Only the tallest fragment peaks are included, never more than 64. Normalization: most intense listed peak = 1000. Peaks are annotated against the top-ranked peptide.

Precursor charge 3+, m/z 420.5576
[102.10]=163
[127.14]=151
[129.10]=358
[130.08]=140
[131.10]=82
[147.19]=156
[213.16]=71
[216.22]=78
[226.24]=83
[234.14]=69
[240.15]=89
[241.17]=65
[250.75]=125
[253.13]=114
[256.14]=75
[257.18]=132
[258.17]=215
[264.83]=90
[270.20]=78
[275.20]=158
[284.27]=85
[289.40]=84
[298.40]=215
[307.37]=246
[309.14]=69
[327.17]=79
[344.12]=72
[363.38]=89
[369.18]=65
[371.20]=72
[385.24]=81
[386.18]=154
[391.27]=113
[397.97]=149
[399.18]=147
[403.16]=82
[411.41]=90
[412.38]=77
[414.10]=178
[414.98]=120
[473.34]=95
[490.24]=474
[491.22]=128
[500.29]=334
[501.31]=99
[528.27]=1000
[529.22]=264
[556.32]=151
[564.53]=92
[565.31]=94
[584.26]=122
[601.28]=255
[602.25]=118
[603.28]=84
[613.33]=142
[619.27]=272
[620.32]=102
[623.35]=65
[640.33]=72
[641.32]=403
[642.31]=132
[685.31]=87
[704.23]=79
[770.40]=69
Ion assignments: 147.19 -> y1 | 275.20 -> y2 | 403.16 -> y3 | 490.24 -> y4 | 619.27 -> y5 | 270.20 -> b2 | 528.27 -> b4 | 264.83 -> b4^2 | 641.32 -> b5 | 770.40 -> b6 | 129.10 -> y1-H2O | 257.18 -> y2-H2O | 258.17 -> y2-NH3 | 385.24 -> y3-H2O | 253.13 -> b2-NH3 | 623.35 -> b5-H2O | 371.20 -> a3 | 500.29 -> a4 | 386.18 -> y3-NH3 or b6^2 | 491.22 -> y4+i | 529.22 -> b4+i | 620.32 -> y5+i | 642.31 -> b5+i
Rank 1: LREELESQQK
How sure: 99%
Alternative assignments: none close
Modified residues: none; Molecular formula: C52H90N16O20; Intensity explained: 52%; Bond coverage: 7 of 9; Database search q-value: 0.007; Precursor neutral mass: 1258.651 Da; Stretches of unproven order: L1-R2

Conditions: Enzymatic digestion was performed using trypsin. Tandem mass spectra were obtained by HCD. Fragment masses are of low resolution, good to about 0.5 m/z.